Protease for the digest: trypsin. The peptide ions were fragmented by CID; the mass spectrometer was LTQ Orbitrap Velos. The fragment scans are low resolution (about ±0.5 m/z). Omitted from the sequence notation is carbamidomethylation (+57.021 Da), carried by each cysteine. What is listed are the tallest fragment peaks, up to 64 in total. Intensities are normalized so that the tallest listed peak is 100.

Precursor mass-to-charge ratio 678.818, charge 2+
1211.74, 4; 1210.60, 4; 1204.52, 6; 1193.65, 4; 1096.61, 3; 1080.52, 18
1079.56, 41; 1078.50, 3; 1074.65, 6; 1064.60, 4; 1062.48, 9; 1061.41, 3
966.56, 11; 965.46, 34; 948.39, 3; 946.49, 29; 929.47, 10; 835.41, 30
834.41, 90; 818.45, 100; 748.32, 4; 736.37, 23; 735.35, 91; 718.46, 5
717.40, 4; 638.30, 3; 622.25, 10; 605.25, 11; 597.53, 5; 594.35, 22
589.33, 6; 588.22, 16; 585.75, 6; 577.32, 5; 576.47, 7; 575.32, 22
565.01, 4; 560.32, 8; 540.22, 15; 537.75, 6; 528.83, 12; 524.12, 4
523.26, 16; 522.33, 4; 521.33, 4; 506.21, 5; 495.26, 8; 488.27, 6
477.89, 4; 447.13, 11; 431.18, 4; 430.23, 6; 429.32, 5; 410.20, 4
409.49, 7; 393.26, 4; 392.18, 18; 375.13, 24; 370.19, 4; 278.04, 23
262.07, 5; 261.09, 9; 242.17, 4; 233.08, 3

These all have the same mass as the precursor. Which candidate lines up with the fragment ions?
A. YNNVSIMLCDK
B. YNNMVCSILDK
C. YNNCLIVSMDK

Best fit: B

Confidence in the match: 0.99
Assigned peaks: 735.35 = y6, 834.41 = y7, 1079.56 = y9, 965.46 = y8, 835.41 = y7 13C, 375.13 = b3-NH3 or y3, 736.37 = y6 13C, 278.04 = b2, 575.32 = y5, 392.18 = b3, 1080.52 = y9 13C, 588.22 = y10-H2O++, 523.26 = b4, 540.22 = y9++, 605.25 = b5-NH3, 966.56 = y8 13C, 622.25 = b5, 1062.48 = y9-NH3, 261.09 = b2-NH3, 495.26 = a4, 576.47 = y5 13C, 488.27 = y4, 506.21 = b4-NH3, 717.40 = y6-H2O, 1193.65 = y10, 524.12 = b4 13C, 393.26 = b3 13C, 1210.60 = b10, 1061.41 = y9-H2O, 948.39 = y8-NH3, 1078.50 = b9-NH3